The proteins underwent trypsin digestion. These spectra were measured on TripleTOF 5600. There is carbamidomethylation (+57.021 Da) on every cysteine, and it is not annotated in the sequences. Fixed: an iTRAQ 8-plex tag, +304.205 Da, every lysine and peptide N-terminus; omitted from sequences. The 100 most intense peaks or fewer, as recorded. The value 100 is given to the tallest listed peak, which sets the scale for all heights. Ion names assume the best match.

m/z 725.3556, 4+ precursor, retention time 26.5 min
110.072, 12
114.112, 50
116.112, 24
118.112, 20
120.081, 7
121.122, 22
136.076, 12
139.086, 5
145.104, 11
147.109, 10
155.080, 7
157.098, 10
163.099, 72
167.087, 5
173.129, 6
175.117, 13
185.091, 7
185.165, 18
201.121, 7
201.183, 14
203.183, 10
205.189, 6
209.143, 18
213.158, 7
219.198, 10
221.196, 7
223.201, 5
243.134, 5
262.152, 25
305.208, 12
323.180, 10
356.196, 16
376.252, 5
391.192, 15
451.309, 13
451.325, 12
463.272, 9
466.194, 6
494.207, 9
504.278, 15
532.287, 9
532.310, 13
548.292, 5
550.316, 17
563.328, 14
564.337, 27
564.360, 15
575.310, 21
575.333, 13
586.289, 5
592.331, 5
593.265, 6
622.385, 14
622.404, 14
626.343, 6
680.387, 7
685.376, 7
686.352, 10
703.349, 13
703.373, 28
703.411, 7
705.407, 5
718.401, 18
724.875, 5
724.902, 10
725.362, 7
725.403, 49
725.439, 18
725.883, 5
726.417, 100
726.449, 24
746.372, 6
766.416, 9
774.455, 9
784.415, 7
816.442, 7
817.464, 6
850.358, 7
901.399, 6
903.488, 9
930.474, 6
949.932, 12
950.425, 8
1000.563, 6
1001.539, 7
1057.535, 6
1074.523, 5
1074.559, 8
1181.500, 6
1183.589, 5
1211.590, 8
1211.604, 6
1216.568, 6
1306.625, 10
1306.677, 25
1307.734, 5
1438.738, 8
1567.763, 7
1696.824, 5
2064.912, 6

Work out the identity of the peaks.
175.12 = y1, 262.15 = y2, 391.19 = y3, 504.28 = y4, 575.31 = y5, 703.37 = y6, 816.44 = y7, 903.49 = y8, 463.27 = b2, 550.32 = b3, 718.40 = b5, 930.47 = b7, 1074.52 = b9, 1211.59 = b10, 1438.74 = b12, 1567.76 = b13, 1696.82 = b14, 949.93 = b16++, 685.38 = y6-H2O, 686.35 = y6-NH3, 532.31 = b3-H2O, 2064.91 = b18-H2O, 1183.59 = a10, 593.27 = int(PDSGHV), 110.07 = Imm-H, 114.11 = tag reporter, 116.11 = tag reporter, 118.11 = tag reporter, 121.12 = tag reporter, 950.43 = b16++ iso1

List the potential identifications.
- TGSPAPDSGHVQEESDPSLQALESR [99%]

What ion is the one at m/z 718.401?
For m/z 718.401, the assignment is b5: the first 5 residues (TGSPA), charge 1+.

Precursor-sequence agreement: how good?
That is an error of -0.4 ppm, since the calculated m/z is 725.3559.

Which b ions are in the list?
b2, b3, b5, b7, b9, b10, b12, b13, b14 and b16.

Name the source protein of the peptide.
Aminoacyl tRNA synthase complex-interacting multifunctional protein 2 (AIMP2, A0ABI7WM67), residues 34 to 58.